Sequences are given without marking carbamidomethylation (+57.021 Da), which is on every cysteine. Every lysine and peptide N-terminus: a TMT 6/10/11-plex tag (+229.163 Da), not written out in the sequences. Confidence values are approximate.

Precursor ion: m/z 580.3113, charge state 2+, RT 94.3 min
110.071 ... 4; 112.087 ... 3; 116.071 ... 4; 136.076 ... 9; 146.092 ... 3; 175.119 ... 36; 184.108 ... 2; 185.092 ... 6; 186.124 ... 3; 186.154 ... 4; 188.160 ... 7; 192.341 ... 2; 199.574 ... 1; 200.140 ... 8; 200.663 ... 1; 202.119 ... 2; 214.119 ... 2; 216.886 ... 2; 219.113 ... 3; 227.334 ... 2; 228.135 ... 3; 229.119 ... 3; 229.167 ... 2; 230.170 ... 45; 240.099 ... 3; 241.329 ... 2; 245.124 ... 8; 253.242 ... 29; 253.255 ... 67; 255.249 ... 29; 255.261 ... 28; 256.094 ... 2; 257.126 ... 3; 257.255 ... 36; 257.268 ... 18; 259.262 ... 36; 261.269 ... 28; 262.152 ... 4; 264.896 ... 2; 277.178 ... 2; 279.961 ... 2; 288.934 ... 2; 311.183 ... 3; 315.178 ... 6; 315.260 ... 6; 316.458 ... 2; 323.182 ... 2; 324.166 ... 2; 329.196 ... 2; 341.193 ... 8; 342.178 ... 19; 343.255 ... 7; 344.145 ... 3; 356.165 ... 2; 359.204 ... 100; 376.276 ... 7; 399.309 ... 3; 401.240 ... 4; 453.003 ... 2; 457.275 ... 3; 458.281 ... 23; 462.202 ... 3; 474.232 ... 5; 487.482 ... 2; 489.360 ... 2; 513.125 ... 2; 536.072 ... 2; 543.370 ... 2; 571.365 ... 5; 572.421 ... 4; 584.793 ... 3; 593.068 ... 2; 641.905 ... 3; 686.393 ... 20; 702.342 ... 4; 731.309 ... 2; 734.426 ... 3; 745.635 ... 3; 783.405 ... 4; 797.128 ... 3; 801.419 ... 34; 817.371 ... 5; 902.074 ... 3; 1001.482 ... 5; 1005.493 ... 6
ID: LDLDDPSR
Estimated confidence: secure, 99%
Not ruled out: none close
Elemental formula: C46[13C]4H83N12[15N]O18
Error: -0.3 ppm
Matched intensity: 43%
Backbone bonds with an ion: 7 of 7
Peak labels:
y3+	359.20
cleaved tag	230.17
y1+	175.12
b5+	801.42
b2+	458.28
b4+	686.39
y3-NH3+	342.18
y2-NH3+	245.12
y3-H2O+	341.19
b1+	343.26
a1+	315.26
y4+	474.23
y7+	817.37
b3+	571.37
y6+	702.34
y2+	262.15
b5-H2O+	783.41
internal DLD	344.15
immonium R-NH3	112.09
a3+	543.37

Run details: Species sampled: Mytilus galloprovincialis. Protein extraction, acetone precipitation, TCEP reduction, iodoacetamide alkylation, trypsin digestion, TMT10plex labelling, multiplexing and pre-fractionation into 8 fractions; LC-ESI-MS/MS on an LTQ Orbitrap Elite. Conditions of this sample: material: oocytes; multiplexed conditions: seawater control, DMSO 1.5 M, ethylene glycol 1.5 M, each cryoprotectant with flash freezing or monitored slow freezing; fraction: 2. Cleavage enzyme: trypsin. Mass spectrometer: LTQ Orbitrap Elite.